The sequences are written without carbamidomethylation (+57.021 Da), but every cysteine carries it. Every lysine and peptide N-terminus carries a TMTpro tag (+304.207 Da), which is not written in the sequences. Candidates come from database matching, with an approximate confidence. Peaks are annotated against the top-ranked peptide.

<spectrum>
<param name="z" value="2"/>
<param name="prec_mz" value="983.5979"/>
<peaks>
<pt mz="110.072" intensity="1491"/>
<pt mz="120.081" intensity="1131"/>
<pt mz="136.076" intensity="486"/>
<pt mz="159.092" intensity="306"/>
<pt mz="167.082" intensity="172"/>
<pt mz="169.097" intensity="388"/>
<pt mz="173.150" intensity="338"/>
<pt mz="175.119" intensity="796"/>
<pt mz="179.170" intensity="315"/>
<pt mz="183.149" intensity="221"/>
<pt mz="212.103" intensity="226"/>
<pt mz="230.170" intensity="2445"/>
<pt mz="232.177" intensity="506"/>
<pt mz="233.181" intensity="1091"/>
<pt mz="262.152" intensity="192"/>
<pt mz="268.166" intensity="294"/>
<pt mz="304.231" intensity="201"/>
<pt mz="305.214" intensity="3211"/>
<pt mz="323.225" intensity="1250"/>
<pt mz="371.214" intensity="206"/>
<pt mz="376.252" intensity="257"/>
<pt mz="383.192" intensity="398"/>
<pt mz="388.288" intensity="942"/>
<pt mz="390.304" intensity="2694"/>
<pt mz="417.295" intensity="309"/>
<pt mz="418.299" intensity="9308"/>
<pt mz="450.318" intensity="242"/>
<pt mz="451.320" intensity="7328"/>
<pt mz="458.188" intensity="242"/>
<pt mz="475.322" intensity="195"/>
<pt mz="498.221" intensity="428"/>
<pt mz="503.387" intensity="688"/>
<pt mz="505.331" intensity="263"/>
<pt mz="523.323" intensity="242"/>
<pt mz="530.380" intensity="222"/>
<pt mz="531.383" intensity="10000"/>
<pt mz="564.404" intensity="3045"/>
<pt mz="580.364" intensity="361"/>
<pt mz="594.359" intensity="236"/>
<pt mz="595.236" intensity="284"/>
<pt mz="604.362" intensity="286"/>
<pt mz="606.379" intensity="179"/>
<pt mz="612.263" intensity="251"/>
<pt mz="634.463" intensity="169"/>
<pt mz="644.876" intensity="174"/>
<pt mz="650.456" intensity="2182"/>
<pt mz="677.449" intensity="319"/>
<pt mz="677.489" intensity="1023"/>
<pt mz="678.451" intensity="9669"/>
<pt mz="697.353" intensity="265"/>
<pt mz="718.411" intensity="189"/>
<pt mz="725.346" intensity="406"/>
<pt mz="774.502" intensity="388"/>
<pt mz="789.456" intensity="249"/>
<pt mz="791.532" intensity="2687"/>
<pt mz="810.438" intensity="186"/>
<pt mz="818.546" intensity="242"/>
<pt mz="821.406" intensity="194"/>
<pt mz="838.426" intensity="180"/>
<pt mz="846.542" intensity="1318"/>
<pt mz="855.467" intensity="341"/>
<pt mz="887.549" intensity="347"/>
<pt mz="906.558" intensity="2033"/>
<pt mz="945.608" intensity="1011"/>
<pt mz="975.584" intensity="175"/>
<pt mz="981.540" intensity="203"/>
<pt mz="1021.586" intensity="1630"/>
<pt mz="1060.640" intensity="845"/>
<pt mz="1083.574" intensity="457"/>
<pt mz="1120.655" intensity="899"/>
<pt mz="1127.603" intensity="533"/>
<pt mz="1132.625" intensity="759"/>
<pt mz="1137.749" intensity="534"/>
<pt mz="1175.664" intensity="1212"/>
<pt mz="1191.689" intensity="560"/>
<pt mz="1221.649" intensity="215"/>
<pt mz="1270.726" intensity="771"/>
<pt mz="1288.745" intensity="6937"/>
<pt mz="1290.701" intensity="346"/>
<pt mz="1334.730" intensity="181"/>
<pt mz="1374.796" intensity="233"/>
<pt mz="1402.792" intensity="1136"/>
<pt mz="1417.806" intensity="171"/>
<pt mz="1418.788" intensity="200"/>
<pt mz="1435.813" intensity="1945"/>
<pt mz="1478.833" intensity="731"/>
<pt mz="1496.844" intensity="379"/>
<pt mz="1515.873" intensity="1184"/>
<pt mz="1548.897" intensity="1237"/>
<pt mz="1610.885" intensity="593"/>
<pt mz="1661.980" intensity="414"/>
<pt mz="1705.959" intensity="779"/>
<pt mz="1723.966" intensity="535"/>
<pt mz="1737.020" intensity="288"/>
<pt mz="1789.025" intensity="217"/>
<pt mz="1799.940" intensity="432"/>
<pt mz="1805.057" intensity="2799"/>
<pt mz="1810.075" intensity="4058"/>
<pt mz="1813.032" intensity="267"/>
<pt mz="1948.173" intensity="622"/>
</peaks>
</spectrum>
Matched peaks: 451.320 y1; 564.404 y2; 677.489 y3; 791.532 y4; 906.558 y5; 1021.586 y6; 1120.655 y7; 1191.689 y8; 1288.745 y9; 644.876 y9++; 1435.813 y10; 718.411 y10++; 1548.897 y11; 418.299 b1; 531.383 b2; 678.451 b3; 846.542 b5; 945.608 b6; 1060.640 b7; 1175.664 b8; 1402.792 b10; 1515.873 b11; 774.502 y4-NH3; 1270.726 y9-H2O; 1417.806 y10-H2O; 1418.788 y10-NH3; 390.304 a1; 503.387 a2; 650.456 a3; 818.546 a5; 1374.796 a10; 169.097 internal PA; 268.166 internal PAV; 383.192 internal PAVD; 458.188 internal DDNL; 498.221 internal PAVDD; 612.263 internal PAVDDN; 120.081 imm(F); 305.214 whole tag
Likeliest peptide: LLFPAVDDNLLK
Probability: 0.99
Molecular formula: C80[13C]14H154N16[15N]4O24 | Calculated monoisotopic mass: 1965.1796 Da | Precursor mass error: +0.8 ppm | Protein: DNA topoisomerase 2 (TOP2B, A0A9F2N0N1) | Location: 846-857 | Precursor neutral mass: 1965.181 Da | Residues the ladder does not order: none

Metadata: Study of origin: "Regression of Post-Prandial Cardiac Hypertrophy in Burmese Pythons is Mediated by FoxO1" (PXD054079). Sample source (organism): Python bivittatus. The sample: material: heart ventricle tissue; mixed: pooled feeding timepoints (TMT multiplex). Enzyme: trypsin. Spectra were acquired on Q Exactive HF-X. Note that fragments of known charge are reported as if singly charged.